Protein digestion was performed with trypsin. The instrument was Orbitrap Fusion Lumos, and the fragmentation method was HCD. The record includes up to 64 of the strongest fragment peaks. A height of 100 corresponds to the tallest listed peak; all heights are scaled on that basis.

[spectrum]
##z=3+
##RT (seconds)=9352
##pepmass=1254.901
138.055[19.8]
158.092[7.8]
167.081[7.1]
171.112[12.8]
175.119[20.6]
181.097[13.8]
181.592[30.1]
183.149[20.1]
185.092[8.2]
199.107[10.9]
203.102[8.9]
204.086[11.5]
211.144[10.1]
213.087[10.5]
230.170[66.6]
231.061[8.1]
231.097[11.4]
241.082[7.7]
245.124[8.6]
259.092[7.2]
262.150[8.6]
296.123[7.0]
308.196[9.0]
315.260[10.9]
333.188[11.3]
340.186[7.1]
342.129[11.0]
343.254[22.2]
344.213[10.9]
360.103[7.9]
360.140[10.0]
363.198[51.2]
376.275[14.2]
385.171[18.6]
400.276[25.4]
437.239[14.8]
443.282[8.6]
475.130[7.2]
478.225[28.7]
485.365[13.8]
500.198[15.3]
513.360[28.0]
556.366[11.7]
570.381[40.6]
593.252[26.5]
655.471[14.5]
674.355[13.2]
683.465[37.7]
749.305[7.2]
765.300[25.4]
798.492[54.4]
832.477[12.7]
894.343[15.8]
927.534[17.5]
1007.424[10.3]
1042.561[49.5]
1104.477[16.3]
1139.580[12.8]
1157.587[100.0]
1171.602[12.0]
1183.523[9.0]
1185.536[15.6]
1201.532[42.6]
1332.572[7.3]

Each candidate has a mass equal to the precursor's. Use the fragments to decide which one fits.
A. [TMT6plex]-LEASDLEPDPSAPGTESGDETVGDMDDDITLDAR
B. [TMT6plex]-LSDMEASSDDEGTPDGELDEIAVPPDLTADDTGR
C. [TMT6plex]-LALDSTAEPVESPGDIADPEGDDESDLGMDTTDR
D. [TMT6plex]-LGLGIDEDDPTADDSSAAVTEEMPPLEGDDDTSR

D; [TMT6plex]-LGLGIDEDDPTADDSSAAVTEEMPPLEGDDDTSR. The b and y ion matches total 3 for A, 3 for B, 2 for C and 20 for D.

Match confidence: almost certain
What each peak is:
  175.12 y1
  262.15 y2
  363.20 y3
  478.23 y4
  593.25 y5
  765.30 y7
  894.34 y8
  1007.42 y9
  1104.48 y10
  1201.53 y11
  1332.57 y12
  343.25 b1
  400.28 b2
  513.36 b3
  570.38 b4
  683.47 b5
  798.49 b6
  927.53 b7
  1042.56 b8
  1157.59 b9
  158.09 y1-NH3
  245.12 y2-NH3
  1183.52 y11-H2O
  1139.58 b9-H2O
  315.26 a1
  485.37 a3
  655.47 a5
  171.11 internal-GL
  181.10 internal-PT-H2O
  183.15 internal-PL-CO
  185.09 internal-DP-CO
  199.11 internal-PT
  203.10 internal-TE-CO
  211.14 internal-PL
  213.09 internal-DP
  231.06 internal-DD
  231.10 internal-TE
  241.08 internal-EE-H2O
  259.09 internal-EE
  308.20 internal-PPL
  340.19 internal-PLE
  342.13 internal-TEE-H2O
  360.10 internal-DED
  360.14 internal-TEE
  385.17 internal-DPTA
  437.24 internal-PPLE
  475.13 internal-DEDD
  500.20 internal-PTADD
  230.17 whole tag